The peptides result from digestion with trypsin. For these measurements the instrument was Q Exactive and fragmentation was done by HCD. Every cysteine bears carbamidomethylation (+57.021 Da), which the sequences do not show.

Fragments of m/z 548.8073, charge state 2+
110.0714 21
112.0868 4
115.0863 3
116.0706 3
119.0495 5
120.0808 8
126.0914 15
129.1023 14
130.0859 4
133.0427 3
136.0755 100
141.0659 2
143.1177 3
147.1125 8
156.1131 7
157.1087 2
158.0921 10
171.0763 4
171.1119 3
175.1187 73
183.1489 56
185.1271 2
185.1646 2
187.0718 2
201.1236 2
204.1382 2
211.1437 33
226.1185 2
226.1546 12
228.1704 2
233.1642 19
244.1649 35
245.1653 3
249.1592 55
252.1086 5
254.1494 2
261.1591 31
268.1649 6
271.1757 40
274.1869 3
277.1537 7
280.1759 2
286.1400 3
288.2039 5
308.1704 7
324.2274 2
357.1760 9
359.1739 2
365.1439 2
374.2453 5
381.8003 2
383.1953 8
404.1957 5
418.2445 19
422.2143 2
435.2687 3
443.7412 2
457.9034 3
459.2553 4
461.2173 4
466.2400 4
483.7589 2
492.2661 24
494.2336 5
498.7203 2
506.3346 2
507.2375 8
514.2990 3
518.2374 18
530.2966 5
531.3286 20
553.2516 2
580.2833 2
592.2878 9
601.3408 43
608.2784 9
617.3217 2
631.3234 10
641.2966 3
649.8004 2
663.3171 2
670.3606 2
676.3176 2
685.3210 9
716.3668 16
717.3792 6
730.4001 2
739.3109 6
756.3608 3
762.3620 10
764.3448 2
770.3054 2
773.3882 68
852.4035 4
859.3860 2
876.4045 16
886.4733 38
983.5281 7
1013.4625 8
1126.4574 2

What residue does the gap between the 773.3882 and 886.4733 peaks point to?
For a gap of 113.0851, the match is leucine or isoleucine (L/I), with residue mass 113.0841.

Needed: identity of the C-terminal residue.
Arginine, R.

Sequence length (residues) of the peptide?
The peptide has 10 residues.

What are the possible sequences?
1) LPLGN[+0.9840]AQQVR (secure)

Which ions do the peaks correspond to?
  112.09 immonium R-NH3
  157.11 y_1-H2O+
  158.09 y_1-NH3+
  175.12 y_1+
  183.15 a_2+
  211.14 b_2+
  268.16 internal PLG
  274.19 y_2+
  286.14 internal LGN[+0.9840]
  324.23 b_3+
  357.18 internal LGN[+0.9840]A
  443.74 y_8++
  492.27 y_9++
  601.34 y_5+
  716.37 y_6+
  756.36 y_7-NH3+
  773.39 y_7+
  886.47 y_8+
  983.53 y_9+

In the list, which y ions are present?
y1, y2, y5, y6, y7, y8 and y9.

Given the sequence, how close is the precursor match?
The theoretical value, m/z 548.8091, yields a relative error of -3.3 ppm.

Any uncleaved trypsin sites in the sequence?
Missed sites: 0.